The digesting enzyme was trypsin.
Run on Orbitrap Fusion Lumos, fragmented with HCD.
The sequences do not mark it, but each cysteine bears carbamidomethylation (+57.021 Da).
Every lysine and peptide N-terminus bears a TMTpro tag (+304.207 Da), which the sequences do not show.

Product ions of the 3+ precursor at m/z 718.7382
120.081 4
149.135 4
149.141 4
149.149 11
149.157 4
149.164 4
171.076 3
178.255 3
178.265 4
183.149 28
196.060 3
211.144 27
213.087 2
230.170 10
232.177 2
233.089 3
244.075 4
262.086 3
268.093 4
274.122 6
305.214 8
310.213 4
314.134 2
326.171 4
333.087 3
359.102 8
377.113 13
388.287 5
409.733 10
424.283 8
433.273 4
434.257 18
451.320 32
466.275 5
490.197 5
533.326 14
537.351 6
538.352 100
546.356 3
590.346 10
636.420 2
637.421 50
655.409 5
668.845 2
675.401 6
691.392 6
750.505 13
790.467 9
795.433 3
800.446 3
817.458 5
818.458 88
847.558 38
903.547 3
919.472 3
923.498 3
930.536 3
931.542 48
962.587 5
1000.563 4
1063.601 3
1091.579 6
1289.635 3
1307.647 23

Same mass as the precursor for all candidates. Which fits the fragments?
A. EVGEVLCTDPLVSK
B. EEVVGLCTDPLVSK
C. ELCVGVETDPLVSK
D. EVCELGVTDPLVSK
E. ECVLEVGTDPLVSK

The answer is EVGEVLCTDPLVSK, option A.

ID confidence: 0.99
Peak identities: 183.149 = int(PL-28) | 211.144 = int(PL) | 213.087 = int(DP) | 244.075 = int(CT-18) | 262.086 = int(CT) | 274.122 = int(LC) | 305.214 = cleaved tag | 310.213 = y3-18^2 | 314.134 = int(TDP) | 326.171 = int(DPL) | 359.102 = int(CTD-18) | 377.113 = int(CTD) | 424.283 = y5^2 | 434.257 = b1 | 451.320 = y1 | 490.197 = int(LCTD) | 533.326 = b2 | 538.352 = y2 | 590.346 = b3 | 637.421 = y3 | 750.505 = y4 | 790.467 = a5 | 800.446 = b5-18 | 818.458 = b5 | 847.558 = y5 | 903.547 = a6 | 931.542 = b6 | 962.587 = y6 | 1091.579 = b7 | 1289.635 = b9-18 | 1307.647 = b9